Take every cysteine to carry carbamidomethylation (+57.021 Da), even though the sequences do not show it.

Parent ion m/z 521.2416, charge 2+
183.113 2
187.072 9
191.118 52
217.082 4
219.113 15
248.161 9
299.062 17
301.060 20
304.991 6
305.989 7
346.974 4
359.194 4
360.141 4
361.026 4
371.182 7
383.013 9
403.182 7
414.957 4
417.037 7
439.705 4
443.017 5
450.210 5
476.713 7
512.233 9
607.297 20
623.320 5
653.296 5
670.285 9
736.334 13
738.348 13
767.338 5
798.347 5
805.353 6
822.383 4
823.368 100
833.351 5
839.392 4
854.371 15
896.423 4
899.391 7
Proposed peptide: AFSETEQ(+0.98)TK
Reliability: high, 99%
Modifications: deamidation on Q7
Chemical formula: C44H68N10O19
Precursor error: +2.3 ppm
Bond coverage: 4 of 8
Source protein: eIF5-mimic protein 1 (BZW2, Q9Y6E2)
Residues: 142-150
Assigned peaks:
191.118 a2+
217.082 internal SE
219.113 b2+
248.161 y2+
359.194 y3-H2O+
360.141 internal ETE
403.182 y7-H2O++
476.713 y8-H2O++
512.233 precursor-H2O++
607.297 y5+
736.334 y6+
805.353 y7-H2O+
823.368 y7+

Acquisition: Species of origin: Homo sapiens. A methods benchmark asking whether a fast online 2D SCX-RP UHPLC-MS/MS workflow can match or beat long-gradient 1D RP UHPLC-MS/MS for proteome coverage, given total analysis time and sample amount. A human cell lysate digest was analysed by 1D runs with gradients from 45 to 600 min in triplicate, and by 2D runs with short or long gradients over SCX salt-step fractions. The peptides come from proteins digested with trypsin. The spectra were recorded with HCD fragmentation.